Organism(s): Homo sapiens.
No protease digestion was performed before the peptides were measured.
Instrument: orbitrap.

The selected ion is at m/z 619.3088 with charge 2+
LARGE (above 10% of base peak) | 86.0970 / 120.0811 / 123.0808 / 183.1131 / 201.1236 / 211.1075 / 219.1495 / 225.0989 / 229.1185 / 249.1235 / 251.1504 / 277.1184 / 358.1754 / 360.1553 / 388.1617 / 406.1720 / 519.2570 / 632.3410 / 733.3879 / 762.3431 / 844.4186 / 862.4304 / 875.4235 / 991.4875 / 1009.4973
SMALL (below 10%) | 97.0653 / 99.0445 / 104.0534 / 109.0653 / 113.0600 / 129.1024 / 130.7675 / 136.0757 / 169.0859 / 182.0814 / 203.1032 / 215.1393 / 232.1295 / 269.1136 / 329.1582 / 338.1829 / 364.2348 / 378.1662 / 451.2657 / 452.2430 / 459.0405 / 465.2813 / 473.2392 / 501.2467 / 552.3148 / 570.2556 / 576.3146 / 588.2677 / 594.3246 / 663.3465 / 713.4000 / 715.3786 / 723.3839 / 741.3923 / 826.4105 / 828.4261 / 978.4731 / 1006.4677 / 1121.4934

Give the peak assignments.
120.0811: Imm-F, 201.1236: a2, 733.3879: y6, 406.1720: y3, 1009.4973: y8, 277.1184: int FE, 862.4304: y7, 229.1185: b2, 249.1235: int FE-CO, 519.2570: y4, 991.4875: y8-H2O, 86.0970: Imm-L/I, 844.4186: y7-H2O, 632.3410: y5, 251.1504: int IH, 388.1617: y3-H2O, 358.1754: b3-H2O, 211.1075: b2-H2O, 360.1553: int FET-H2O, 225.0989: int HS, 465.2813: int TIIH, 378.1662: int FET, 501.2467: y4-H2O, 269.1136: y2, 715.3786: y6-H2O, 364.2348: int IIH, 588.2677: b5-H2O, 451.2657: int IIHS, 182.0814: y1, 215.1393: int TI, 338.1829: int IHS, 136.0757: Imm-Y

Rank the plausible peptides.
EVFETIIHSY (confidence 0.99)

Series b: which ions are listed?
b2.

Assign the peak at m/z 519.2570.
That's y4 at m/z 519.2570, in other words the last 4 residues (IHSY), charge 1+.

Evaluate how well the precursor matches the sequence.
The error is +0.3 ppm, given a calculated m/z of 619.3086.

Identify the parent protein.
RAS protein activator like-3 (RASAL3, Q86YV0), residues 564 to 573.